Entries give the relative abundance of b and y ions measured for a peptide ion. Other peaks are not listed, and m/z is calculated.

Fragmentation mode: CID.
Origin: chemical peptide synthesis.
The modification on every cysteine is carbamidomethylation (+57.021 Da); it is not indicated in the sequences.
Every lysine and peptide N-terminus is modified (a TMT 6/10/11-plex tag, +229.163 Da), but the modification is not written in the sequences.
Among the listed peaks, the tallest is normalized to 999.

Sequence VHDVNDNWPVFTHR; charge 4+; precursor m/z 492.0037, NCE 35
156.593	10	y2++
175.119	30	y1
187.436	10	y4+++
233.652	40	b2++
280.651	100	y4++
291.166	140	b3++
312.178	40	y2
329.239	40	b1
340.700	70	b4++
378.711	470	y6++
397.722	430	b5++
413.226	160	y3
455.235	110	b6++
462.230	10	y11+++
466.298	50	b2
471.751	50	y7++
512.256	440	b7++
528.772	30	y8++
546.259	20	y13+++
560.294	699	y4
581.324	50	b3
586.286	40	y9++
597.632	30	b13+++
605.296	999	b8++
643.307	210	y10++
653.823	40	b9++
659.362	150	y5
680.393	30	b4
692.841	40	y11++
703.357	160	b10++
750.355	40	y12++
756.415	230	y6
776.891	20	b11++
827.415	40	b12++
1023.506	10	b7

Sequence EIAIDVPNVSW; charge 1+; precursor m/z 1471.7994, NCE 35
472.297	97	b2
543.334	172	b3
602.293	32	y5
656.418	161	b4
701.362	11	y6
771.445	999	b5
870.513	763	b6
967.566	11	b7
1081.609	54	b8
1180.677	129	b9
1267.710	64	b10

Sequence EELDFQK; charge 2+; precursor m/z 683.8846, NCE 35
359.213	100	b1
376.276	90	y1
440.260	30	y5++
488.255	180	b2
504.334	80	y2
601.339	130	b3
651.403	999	y3
716.366	589	b4
766.430	120	y4
863.435	70	b5
879.514	150	y5
991.493	80	b6
1008.556	110	y6

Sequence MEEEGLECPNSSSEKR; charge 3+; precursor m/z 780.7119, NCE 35
266.692	220	y2++
331.213	20	y3++
361.211	110	b1
374.729	30	y4++
418.245	20	y5++
461.761	110	y6++
490.253	220	b2
518.783	30	y7++
532.377	110	y2
567.309	410	y8++
619.296	230	b3
647.325	999	y9++
661.419	30	y3
711.846	130	y10++
748.339	480	b4
768.388	40	y11++
796.899	450	y12++
805.360	330	b5
835.484	60	y5
861.420	360	y13++
918.444	320	b6
922.516	60	y6
925.941	330	y14++
990.463	320	y15++
1036.558	20	y7
1047.487	809	b7
1083.508	430	b15++
1133.611	250	y8
1207.517	270	b8
1293.642	80	y9
1418.613	20	b10
1422.684	30	y10
1505.645	10	b11
1592.677	30	b12
1808.752	80	b14

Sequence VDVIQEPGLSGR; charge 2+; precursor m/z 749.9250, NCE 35
319.172	20	y3
329.239	90	b1
432.257	20	y4
444.266	559	b2
489.278	10	y5
543.334	200	b3
586.331	999	y6
656.418	220	b4
715.373	90	y7
784.477	210	b5
843.432	130	y8
913.519	789	b6
956.516	190	y9
1055.584	480	y10
1067.593	30	b8
1170.611	250	y11
1180.677	40	b9
1267.710	20	b10
1324.731	20	b11

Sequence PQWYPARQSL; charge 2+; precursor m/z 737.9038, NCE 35
287.669	10	y5++
327.223	20	b1
455.282	160	b2
503.294	40	y4
564.811	509	b7++
574.331	90	y5
628.841	160	b8++
641.361	280	b3
671.383	380	y6
672.357	999	b9++
804.424	639	b4
834.447	190	y7
901.477	50	b5
972.514	120	b6
1020.526	160	y8
1128.615	20	b7
1148.585	50	y9

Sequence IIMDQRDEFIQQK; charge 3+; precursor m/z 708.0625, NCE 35
316.700	57	y3++
343.254	457	b1
373.242	14	y4++
376.276	371	y1
456.338	442	b2
493.786	157	b6++
504.334	328	y2
511.298	57	y6++
551.300	342	b7++
568.811	86	y7++
587.379	328	b3
615.821	385	b8++
632.393	557	y3
646.862	128	y8++
710.891	143	y9++
745.477	328	y4
768.404	71	y10++
809.927	185	b11++
830.464	57	b5
833.925	157	y11++
873.956	243	b12++
890.467	999	y12++
892.545	542	y5
986.565	14	b6
1021.588	257	y6
1101.592	86	b7
1136.615	200	y7
1230.635	57	b8
1377.703	14	b9
1490.787	14	b10

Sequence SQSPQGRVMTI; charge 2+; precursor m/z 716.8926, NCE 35
233.150	73	y2
317.202	219	b1
364.190	24	y3
445.261	451	b2
451.250	12	y8++
463.258	37	y4
485.767	816	b7++
494.766	37	y9++
532.293	767	b3
535.301	280	b8++
600.821	999	b9++
619.360	61	y5
629.346	426	b4
651.345	804	b10++
676.381	195	y6
757.404	329	b5
804.440	61	y7
814.426	146	b6
901.492	816	y8
970.527	85	b7
988.524	439	y9
1069.595	49	b8
1116.583	231	y10
1200.636	61	b9

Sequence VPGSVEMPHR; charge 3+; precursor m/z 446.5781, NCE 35
175.119	90	y1
205.119	110	y3++
270.639	100	y4++
312.178	100	y2
329.239	110	b1
335.160	150	y5++
384.695	100	y6++
409.231	999	y3
426.291	90	b2
428.211	110	y7++
483.313	70	b3
505.248	40	y9++
540.271	360	y4
570.345	450	b4
582.308	190	b9++
669.413	669	b5
768.382	10	y6
798.456	370	b6
929.496	40	b7

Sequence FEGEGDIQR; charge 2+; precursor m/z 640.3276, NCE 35
377.239	70	b1
416.262	629	y3
506.281	170	b2
563.303	30	b3
588.310	160	y5
692.345	190	b4
717.353	10	y6
749.367	30	b5
774.374	180	y7
864.394	999	b6
903.417	100	y8
977.478	120	b7
1105.536	120	b8